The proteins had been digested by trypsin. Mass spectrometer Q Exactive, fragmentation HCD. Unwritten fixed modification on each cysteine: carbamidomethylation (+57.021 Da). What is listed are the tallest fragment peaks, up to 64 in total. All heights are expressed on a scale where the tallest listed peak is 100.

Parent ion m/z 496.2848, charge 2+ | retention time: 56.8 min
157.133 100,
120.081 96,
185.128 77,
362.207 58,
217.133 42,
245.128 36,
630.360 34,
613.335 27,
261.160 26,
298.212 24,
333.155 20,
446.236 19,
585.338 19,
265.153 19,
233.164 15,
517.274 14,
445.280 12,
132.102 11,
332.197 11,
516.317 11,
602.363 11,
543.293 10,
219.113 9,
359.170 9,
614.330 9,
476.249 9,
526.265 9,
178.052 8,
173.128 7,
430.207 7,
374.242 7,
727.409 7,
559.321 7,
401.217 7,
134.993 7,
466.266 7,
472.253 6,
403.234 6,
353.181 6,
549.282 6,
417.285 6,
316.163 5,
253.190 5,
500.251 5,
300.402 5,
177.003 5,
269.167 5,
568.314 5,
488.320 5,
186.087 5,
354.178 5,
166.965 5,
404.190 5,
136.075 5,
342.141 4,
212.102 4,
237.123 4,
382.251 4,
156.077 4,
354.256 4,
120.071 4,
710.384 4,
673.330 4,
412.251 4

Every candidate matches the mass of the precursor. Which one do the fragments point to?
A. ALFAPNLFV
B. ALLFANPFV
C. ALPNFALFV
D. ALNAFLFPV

B fits best.

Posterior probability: 99%
Fragment annotation: [(157.133, "a2"), (120.081, "F immonium"), (185.128, "b2"), (362.207, "y3"), (217.133, "int(PF-CO)"), (245.128, "int(PF)"), (630.360, "b6"), (613.335, "b6-NH3"), (261.160, "int(LF)"), (298.212, "b3"), (333.155, "int(FAN)"), (446.236, "int(LFAN)"), (265.153, "y2"), (233.164, "int(LF-CO)"), (445.280, "b4"), (332.197, "int(LFA)"), (516.317, "b5"), (602.363, "a6"), (219.113, "int(FA)"), (359.170, "int(NPF)"), (476.249, "y4"), (430.207, "int(FANP)"), (374.242, "int(LLF)"), (727.409, "b7"), (417.285, "a4"), (488.320, "a5"), (186.087, "int(AN)"), (212.102, "int(NP)"), (710.384, "b7-NH3")]